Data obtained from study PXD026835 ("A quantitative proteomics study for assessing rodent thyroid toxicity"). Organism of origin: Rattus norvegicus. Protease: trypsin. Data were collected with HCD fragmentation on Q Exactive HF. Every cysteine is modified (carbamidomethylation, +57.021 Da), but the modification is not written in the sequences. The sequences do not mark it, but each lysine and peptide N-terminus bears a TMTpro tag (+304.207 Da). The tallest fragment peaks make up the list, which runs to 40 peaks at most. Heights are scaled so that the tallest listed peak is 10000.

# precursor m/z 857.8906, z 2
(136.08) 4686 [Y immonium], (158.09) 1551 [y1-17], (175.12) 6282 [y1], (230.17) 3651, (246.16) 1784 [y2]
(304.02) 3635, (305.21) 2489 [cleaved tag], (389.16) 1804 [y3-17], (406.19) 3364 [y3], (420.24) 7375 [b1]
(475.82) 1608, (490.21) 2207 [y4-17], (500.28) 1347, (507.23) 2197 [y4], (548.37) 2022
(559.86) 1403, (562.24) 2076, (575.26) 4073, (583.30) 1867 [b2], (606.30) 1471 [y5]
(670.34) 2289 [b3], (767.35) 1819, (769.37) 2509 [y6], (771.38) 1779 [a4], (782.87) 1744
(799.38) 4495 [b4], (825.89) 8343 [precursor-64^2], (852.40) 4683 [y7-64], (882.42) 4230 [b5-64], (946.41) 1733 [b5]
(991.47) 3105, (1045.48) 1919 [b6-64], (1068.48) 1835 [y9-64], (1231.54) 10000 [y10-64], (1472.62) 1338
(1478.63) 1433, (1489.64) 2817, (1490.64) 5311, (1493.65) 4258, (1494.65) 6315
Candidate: DYSEM(+15.99)YVTCAR
Confidence in the match: 99%
Next best: nothing close
PTMs: oxidation on M5
Formula: C66[13C]7H112N16[15N]2O25S2
Share of listed intensity explained: 63%
Bonds covered: 10 of 10
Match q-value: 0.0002
Protein match: Regucalcin (Rgn, Q03336)
Measured neutral mass: 1713.767 Da